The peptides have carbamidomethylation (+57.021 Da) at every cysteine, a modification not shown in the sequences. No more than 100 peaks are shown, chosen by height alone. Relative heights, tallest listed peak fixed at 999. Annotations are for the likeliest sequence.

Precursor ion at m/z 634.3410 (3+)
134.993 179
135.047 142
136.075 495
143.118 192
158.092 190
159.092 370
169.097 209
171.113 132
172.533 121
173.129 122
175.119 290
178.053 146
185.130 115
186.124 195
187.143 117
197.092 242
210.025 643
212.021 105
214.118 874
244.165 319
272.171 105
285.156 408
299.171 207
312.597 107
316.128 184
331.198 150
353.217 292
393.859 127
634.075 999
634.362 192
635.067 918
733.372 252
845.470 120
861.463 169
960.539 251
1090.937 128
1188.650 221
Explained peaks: 214.118 b2, 285.156 b3, 159.092 imm(W), 244.165 y2, 733.372 y7, 960.539 y9, 197.092 b2-NH3, 1188.650 y11, 299.171 internal NAL, 186.124 a2, 316.128 internal EW, 861.463 y8, 331.198 y3, 185.130 internal AL
What it could be:
- VNALEWEVVKEATTSPK [0.99]
Mods: none
Explained intensity: 39%
Cleavages seen: 8 of 16
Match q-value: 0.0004
Protein match: Pre-mRNA-splicing factor Syf1-like N-terminal HAT-repeats domain-containing protein (LtaPh_2319600, A0A640KGK2)
Location: 7-23
Species: Leishmania tarentolae
Observed mass: 1900.001 Da
Order taken from the database: V1-N2, L4-W6, E7-V8, E11-T14, P16-K17

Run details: The study's record names Leishmania tarentolae and Trypanosoma cruzi cruzi. Protein cleavage by trypsin. Instrument: Q Exactive (fragmentation by HCD).